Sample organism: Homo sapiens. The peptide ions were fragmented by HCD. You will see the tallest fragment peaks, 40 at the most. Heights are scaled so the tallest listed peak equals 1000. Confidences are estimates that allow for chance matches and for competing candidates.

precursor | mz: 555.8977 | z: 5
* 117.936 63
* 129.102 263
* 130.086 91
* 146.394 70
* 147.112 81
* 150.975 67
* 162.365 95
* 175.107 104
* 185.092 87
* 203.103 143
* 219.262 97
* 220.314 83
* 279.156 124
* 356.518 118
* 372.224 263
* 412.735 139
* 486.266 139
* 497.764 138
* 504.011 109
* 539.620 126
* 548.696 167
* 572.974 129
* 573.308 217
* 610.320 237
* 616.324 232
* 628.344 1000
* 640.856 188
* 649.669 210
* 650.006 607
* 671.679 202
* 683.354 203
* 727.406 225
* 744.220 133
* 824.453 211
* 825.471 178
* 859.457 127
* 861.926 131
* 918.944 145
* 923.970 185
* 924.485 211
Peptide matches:
  KSGAAAAAVTTETAQHAQGAKPQVQPQK as its M+1 isotope: 85%
Elemental formula: C117H196N38O40
Calculated monoisotopic mass: 2773.4471 Da
Order not fixed by the main ion series: K1-A6, T11-E12, T13-K21, Q23-Q25, P26-Q27
Peak annotations:
* 117.936 63 (unknown)
* 129.102 263 (y1-H2O)
* 130.086 91 (y1-NH3)
* 146.394 70 (unknown)
* 147.112 81 (y1)
* 150.975 67 (unknown)
* 162.365 95 (unknown)
* 175.107 104 (internal-TT-CO)
* 185.092 87 (internal-TT-H2O)
* 203.103 143 (internal-TT)
* 219.262 97 (unknown)
* 220.314 83 (unknown)
* 279.156 124 (b7²⁺)
* 356.518 118 (unknown)
* 372.224 263 (y3)
* 412.735 139 (y7²⁺)
* 486.266 139 (b6)
* 497.764 138 (unknown)
* 504.011 109 (unknown)
* 539.620 126 (unknown)
* 548.696 167 (unknown)
* 572.974 129 (y16³⁺)
* 573.308 217 (y16³⁺ M+1)
* 610.320 237 (b8-H2O)
* 616.324 232 (unknown)
* 628.344 1000 (b8)
* 640.856 188 (unknown)
* 649.669 210 (y18³⁺)
* 650.006 607 (y18³⁺ M+1)
* 671.679 202 (unknown)
* 683.354 203 (b22³⁺)
* 727.406 225 (b9)
* 744.220 133 (unknown)
* 824.453 211 (y7)
* 825.471 178 (unknown)
* 859.457 127 (unknown)
* 861.926 131 (unknown)
* 918.944 145 (unknown)
* 923.970 185 (unknown)
* 924.485 211 (unknown)